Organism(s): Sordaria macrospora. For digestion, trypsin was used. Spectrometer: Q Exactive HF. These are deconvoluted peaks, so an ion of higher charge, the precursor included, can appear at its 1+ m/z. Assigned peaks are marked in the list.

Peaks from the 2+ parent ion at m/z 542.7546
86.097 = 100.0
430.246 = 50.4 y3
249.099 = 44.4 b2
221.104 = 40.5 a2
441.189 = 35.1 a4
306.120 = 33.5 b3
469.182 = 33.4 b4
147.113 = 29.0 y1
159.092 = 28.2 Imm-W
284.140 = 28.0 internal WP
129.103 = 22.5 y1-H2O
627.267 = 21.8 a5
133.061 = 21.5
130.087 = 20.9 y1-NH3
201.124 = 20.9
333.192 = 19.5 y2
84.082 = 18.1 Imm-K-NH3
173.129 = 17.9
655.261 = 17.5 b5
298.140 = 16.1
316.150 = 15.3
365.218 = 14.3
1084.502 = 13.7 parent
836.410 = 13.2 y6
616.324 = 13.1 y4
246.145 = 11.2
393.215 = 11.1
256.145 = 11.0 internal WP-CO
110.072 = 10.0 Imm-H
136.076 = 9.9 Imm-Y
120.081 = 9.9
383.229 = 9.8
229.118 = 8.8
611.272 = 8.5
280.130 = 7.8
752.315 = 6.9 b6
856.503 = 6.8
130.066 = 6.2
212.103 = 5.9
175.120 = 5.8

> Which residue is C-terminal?
It is lysine (K).

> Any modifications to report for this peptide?
Affirmative: cyclisation to pyroglutamate on the N-terminus.

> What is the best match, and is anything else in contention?
1) [Gln->pyro-Glu]-QHGYWPWK, near certain, 99%

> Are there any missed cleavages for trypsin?
Zero.

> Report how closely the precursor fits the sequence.
The m/z calculates to 542.7536, so the error is +1.8 ppm.

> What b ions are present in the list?
b2, b3, b4, b5 and b6.

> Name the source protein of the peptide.
Methyltransferase (SMACR_01942, A0A8S8ZGM6), residues 384 to 391.